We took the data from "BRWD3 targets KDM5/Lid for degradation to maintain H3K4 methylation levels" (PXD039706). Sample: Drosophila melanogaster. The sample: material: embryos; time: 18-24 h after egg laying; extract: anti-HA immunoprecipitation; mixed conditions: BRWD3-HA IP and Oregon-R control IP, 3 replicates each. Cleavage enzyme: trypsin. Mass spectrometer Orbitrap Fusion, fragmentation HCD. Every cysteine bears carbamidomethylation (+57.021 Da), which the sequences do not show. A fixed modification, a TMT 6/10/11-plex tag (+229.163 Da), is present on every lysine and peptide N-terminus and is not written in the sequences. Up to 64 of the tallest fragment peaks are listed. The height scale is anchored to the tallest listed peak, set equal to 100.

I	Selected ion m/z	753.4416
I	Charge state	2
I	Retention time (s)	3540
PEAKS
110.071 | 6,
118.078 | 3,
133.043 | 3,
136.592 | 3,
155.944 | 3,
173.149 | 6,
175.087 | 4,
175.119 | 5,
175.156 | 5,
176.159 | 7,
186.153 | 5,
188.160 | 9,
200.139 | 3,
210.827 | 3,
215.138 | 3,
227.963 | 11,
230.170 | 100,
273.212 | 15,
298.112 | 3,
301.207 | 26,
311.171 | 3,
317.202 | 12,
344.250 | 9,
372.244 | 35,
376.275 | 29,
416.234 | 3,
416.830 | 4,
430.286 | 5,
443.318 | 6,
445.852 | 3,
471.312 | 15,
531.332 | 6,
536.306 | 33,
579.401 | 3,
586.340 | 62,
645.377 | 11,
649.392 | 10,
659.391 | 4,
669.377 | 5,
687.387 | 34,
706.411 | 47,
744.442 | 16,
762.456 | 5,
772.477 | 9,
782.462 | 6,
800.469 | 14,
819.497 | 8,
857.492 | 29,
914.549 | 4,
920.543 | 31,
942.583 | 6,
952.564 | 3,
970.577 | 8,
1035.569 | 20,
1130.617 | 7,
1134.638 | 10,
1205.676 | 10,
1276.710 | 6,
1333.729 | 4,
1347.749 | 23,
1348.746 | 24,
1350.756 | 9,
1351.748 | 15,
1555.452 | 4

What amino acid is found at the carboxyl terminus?
Lysine (K)

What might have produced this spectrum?
AAVDTIGICK
Est. probability: 0.99

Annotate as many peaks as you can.
133.043 imm(C(cam)); 215.138 internal-TI; 230.170 cleaved tag; 273.212 a(1); 301.207 b(1); 344.250 a(2); 372.244 b(2); 376.275 y(1); 443.318 a(3); 471.312 b(3); 536.306 y(2); 586.340 b(4); 649.392 y(3); 659.391 a(5); 669.377 b(5)-H2O; 687.387 b(5); 706.411 y(4); 744.442 precursor-H2O++; 772.477 a(6); 782.462 b(6)-H2O; 800.469 b(6); 819.497 y(5); 857.492 b(7); 920.543 y(6); 942.583 a(8); 952.564 b(8)-H2O; 970.577 b(8); 1035.569 y(7); 1130.617 b(9); 1134.638 y(8); 1205.676 y(9)

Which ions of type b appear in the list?
b1, b2, b3, b4, b5, b6, b7, b8 and b9.

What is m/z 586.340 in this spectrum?
The ion observed at m/z 586.340 is b(4). It represents the first 4 residues (AAVD), charge 1+.